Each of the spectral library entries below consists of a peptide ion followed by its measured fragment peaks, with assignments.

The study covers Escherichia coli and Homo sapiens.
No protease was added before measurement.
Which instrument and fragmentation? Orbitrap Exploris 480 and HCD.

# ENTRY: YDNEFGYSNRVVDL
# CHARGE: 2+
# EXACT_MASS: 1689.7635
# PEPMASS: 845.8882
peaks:
110.072 (35)
116.071 (11)
119.049 (5)
120.081 (34) Imm-F
129.103 (95)
132.102 (6) y1
134.994 (10)
136.076 (100) Imm-Y
155.082 (4)
159.092 (13)
167.020 (14)
169.098 (4)
173.129 (8)
183.150 (6)
185.165 (4)
186.125 (7)
187.108 (5) int(VD-CO)
187.145 (5)
197.129 (5)
199.072 (4)
200.140 (5)
201.124 (12)
215.103 (6) int(VD)
215.140 (5)
216.099 (18) int(NE-CO)
226.083 (9) int(NE-H2O)
226.120 (5)
229.119 (4) y2-H2O
230.079 (6) int(DN)
233.094 (6)
240.136 (6)
242.188 (4)
244.094 (19) int(NE)
247.130 (11) y2
249.161 (4)
251.103 (16) a2
279.098 (24) b2
283.178 (6)
359.120 (10) int(DNE)
391.161 (6) int(NEF)
393.140 (18) b3
494.187 (8) a4
522.183 (16) b4
578.267 (4)
624.229 (9)
648.374 (8)
649.369 (8)
658.318 (4)
671.350 (9)
677.339 (4)
715.415 (8) y6
725.341 (5)
746.413 (5)
776.408 (9)
796.425 (5)
802.445 (34) y7
810.427 (5)
817.432 (4)
818.442 (5)
824.413 (6)
828.447 (5)
830.464 (5)
831.447 (5)
834.419 (6)
836.463 (6)
836.951 (5)
837.445 (6)
839.445 (5)
891.433 (19)
895.467 (4)
909.456 (6)
915.490 (4)
923.475 (7)
942.484 (5)
948.501 (4)
953.191 (7)
953.499 (6)
957.530 (7)
965.508 (20) y8
980.515 (4)
1004.508 (4)
1005.510 (9) y9-NH3
1007.536 (5)
1022.529 (75) y9
1033.248 (5)
1033.572 (11)
1033.912 (8)
1034.244 (6)
1034.557 (5)
1038.511 (12)
1041.538 (8)
1046.566 (7)
1056.526 (4)
1169.598 (48) y10
1246.504 (5) b10
1247.562 (4)
1281.614 (4) y11-NH3
1298.640 (9) y11
1345.585 (5) b11
1412.687 (6) y12
Probability: 99%

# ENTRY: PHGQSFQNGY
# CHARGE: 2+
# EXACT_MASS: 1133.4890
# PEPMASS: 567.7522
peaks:
110.071 (23) Imm-H
118.086 (4)
120.081 (13) Imm-F
129.102 (53)
133.061 (4)
134.994 (3)
136.076 (22) Imm-Y
141.102 (3)
156.077 (3)
157.134 (7)
159.077 (2)
159.092 (6)
165.056 (3)
166.060 (3)
169.097 (3)
169.134 (4)
172.072 (4)
173.092 (4)
173.129 (2)
181.077 (3)
182.081 (11) y1
185.128 (4)
186.125 (3)
187.145 (2)
193.097 (4)
197.129 (3)
200.139 (4)
201.124 (2)
209.104 (3)
235.120 (8) b2
239.102 (8) y2
240.135 (3)
242.998 (8)
243.109 (2)
244.996 (13)
251.150 (4)
261.008 (6)
262.003 (3)
263.006 (10)
263.994 (7)
271.005 (2)
273.003 (4)
281.080 (4)
290.114 (5)
313.656 (3)
318.147 (2)
336.122 (2) y3-NH3
355.983 (24)
356.987 (27)
357.981 (100)
370.174 (2)
401.146 (7)
420.197 (5) b4
475.779 (4)
485.023 (2)
485.273 (3)
489.224 (3) b5-H2O
507.227 (4) b5
527.290 (3)
549.312 (2)
551.266 (3)
558.302 (3)
558.792 (3)
561.976 (3)
562.313 (3)
584.652 (2)
587.342 (3)
597.009 (4)
597.339 (3)
608.332 (3)
608.677 (2)
626.317 (3)
636.282 (6) b6-H2O
637.298 (3)
639.353 (3)
646.025 (5)
646.362 (8)
646.695 (3)
654.297 (8) b6
655.309 (3)
667.365 (2)
669.715 (4)
670.048 (6)
670.371 (3)
671.328 (3)
679.050 (3)
679.384 (4)
686.382 (4)
754.413 (8)
764.367 (3)
777.388 (5)
778.393 (9)
781.921 (2)
782.356 (9) b7
783.371 (3)
825.457 (3)
853.468 (3)
896.404 (3) b8
906.497 (3)
953.430 (3) b9
Probability: 99%

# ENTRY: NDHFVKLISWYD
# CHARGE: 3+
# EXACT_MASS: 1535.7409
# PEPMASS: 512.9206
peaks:
110.071 (12) Imm-H
115.087 (3)
116.034 (5) y1-H2O
119.050 (5)
120.081 (13) Imm-F
129.102 (35)
130.065 (15)
132.081 (2)
132.102 (12)
134.045 (33) y1
134.994 (3)
136.076 (100) Imm-Y
143.118 (3)
156.078 (2)
157.134 (2)
159.092 (21) Imm-W
159.111 (2)
170.061 (2)
173.129 (3) int(IS-CO)
183.113 (2) int(IS-H2O)
183.149 (6)
185.165 (2)
187.087 (4)
197.128 (2)
199.181 (6) int(LI-CO)
200.141 (3)
201.124 (5) int(IS)
211.145 (2)
215.139 (2)
227.177 (2) int(LI)
228.171 (2) int(VK)
229.118 (2)
240.136 (5)
245.185 (2)
246.121 (6) int(SW-CO)
248.107 (13)
260.107 (8)
274.118 (7) int(SW)
297.108 (10) y2
305.129 (2)
349.125 (5) b3-H2O
364.199 (3)
367.136 (10) b3
418.727 (2) b7-H2O²⁺
427.731 (3) b7²⁺
434.236 (3)
463.264 (3)
470.275 (3)
484.280 (2) b8²⁺
498.267 (3)
501.244 (2)
501.774 (5)
502.262 (3)
507.280 (2)
515.767 (10)
518.783 (2) b9-H2O²⁺
519.251 (4)
521.274 (2)
527.784 (2) b9²⁺
528.292 (2)
541.777 (2)
543.298 (2)
550.291 (3)
551.302 (6)
554.800 (3)
563.305 (3)
565.302 (9)
585.278 (2) a5
589.829 (2)
590.323 (3)
598.328 (3)
600.356 (3)
600.841 (2)
606.830 (7)
613.268 (13) b5
619.330 (3)
619.838 (3)
630.307 (4)
632.342 (3)
646.840 (3)
668.372 (2)
676.386 (2)
680.445 (4)
696.394 (2)
703.858 (4)
704.349 (4)
732.406 (7)
734.428 (2)
741.369 (6) b6
826.462 (3) a7
836.441 (4) b7-H2O
854.454 (8) b7
866.524 (3)
874.485 (2)
941.498 (2)
967.542 (4) b8
995.529 (2)
1017.521 (2)
1054.562 (2) b9
1127.571 (2)
Probability: 99%

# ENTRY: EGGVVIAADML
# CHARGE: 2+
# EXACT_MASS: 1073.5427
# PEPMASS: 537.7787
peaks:
110.071 (23)
115.087 (7)
120.081 (59)
129.102 (53)
132.102 (100) y1
136.076 (28)
143.082 (14)
143.118 (6)
157.134 (8)
159.077 (6) a2
159.092 (6)
165.055 (11)
169.061 (16) b2-H2O
169.134 (6)
171.076 (18)
173.129 (6)
182.081 (29)
183.149 (20)
185.129 (16)
185.164 (15)
186.125 (9)
187.071 (17) b2
197.128 (6)
198.089 (16)
201.124 (8)
211.145 (11)
213.160 (23)
214.119 (21) int(GGV)
215.139 (10)
217.137 (7)
219.080 (59)
227.103 (9)
229.065 (6)
229.119 (10)
244.093 (34) b3
247.075 (34)
256.166 (14) int(GVV)
258.109 (99) int(AAD)
263.143 (72) y2
283.128 (16)
284.196 (14) int(VIA)
285.195 (9)
297.155 (84)
298.145 (5)
299.065 (5)
300.102 (6)
312.157 (6)
313.149 (21)
313.189 (23) int(GGVV)
315.167 (45) a4
318.114 (10) int(ADM)
325.151 (70) b4-H2O
326.167 (8)
327.205 (6)
343.162 (97) b4
361.156 (9)
369.176 (6)
371.193 (33) int(IAAD)
378.170 (7) y3
389.149 (21) int(AADM)
396.226 (32)
397.212 (17)
411.226 (13)
414.242 (33)
424.219 (85) b5-H2O
426.272 (9)
428.251 (7)
431.198 (7) y4-H2O
442.229 (100) b5
456.243 (23)
468.242 (6)
470.261 (20)
482.269 (5)
485.242 (9)
495.253 (5)
497.235 (6)
497.316 (5)
502.232 (14) y5-H2O
509.306 (6)
510.298 (15)
513.265 (19)
520.244 (8) y5
527.321 (28) a6
528.311 (7)
555.316 (50) b6
556.312 (14)
581.331 (6)
584.306 (8)
598.355 (13) a7
600.268 (6)
608.339 (24) b7-H2O
616.317 (5)
626.351 (37) b7
644.308 (13)
679.383 (8) b8-H2O
697.391 (13) b8
699.344 (8)
812.413 (26) b9
814.477 (5)
814.994 (7)
Probability: 99%

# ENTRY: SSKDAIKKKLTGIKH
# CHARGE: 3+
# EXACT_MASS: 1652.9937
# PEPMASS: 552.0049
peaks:
110.071 (24) Imm-H
118.087 (2)
129.067 (4)
129.102 (83)
143.082 (11) b3-H2O²⁺
147.077 (9) a2
156.077 (100) y1
175.072 (6) b2
189.087 (2)
191.085 (12)
216.134 (5) int(SK)
219.080 (8)
231.123 (3)
242.186 (5) int(IK)
257.197 (5) int(KK)
284.172 (6) y2
398.750 (3) y7²⁺
400.177 (4) b4-H2O
400.252 (2)
418.193 (9) b4
419.190 (2)
429.752 (3) b8²⁺
454.276 (4) y4
462.803 (5) y8²⁺
479.599 (2)
479.931 (2)
488.296 (2)
489.231 (8) b5
493.802 (8) b9²⁺
493.983 (5) y13³⁺
494.317 (9) y13³⁺+i
506.285 (3)
515.032 (2)
515.283 (2)
519.296 (6)
522.993 (7) y14³⁺
523.297 (4)
526.840 (3)
528.295 (2)
534.259 (7)
539.996 (5)
541.326 (2)
546.005 (5) p-H2O³⁺
546.320 (7) p-NH3³⁺
547.788 (3)
550.346 (6) b10²⁺
555.327 (9) y5
556.341 (4)
574.311 (3)
583.385 (2) y10²⁺
584.293 (2)
597.812 (2)
598.315 (12)
598.785 (4)
598.893 (2)
599.384 (2)
600.859 (2) b11²⁺
602.317 (10) b6
603.304 (3)
610.346 (5)
618.909 (5) y11²⁺
619.401 (3)
626.351 (3)
629.358 (3)
632.362 (3)
641.437 (6)
642.408 (3)
662.360 (31)
662.846 (11)
667.901 (2) y12-NH3²⁺
668.412 (12) y6
671.929 (7)
676.425 (18) y12²⁺
682.891 (3)
684.417 (3)
685.922 (19) b13²⁺
706.439 (2)
710.375 (3)
718.902 (30)
730.409 (4) b7
740.475 (8) y13²⁺
749.970 (29) b14²⁺
758.980 (5)
769.527 (8)
770.514 (2)
782.420 (2)
796.504 (10) y7
856.316 (2)
858.479 (4)
897.599 (3)
924.604 (5) y8
928.372 (2)
953.616 (3)
985.385 (5)
1068.676 (5)
1081.698 (2)
1196.767 (5)
1197.731 (3)
1370.774 (3)
1371.795 (2)
Probability: 99%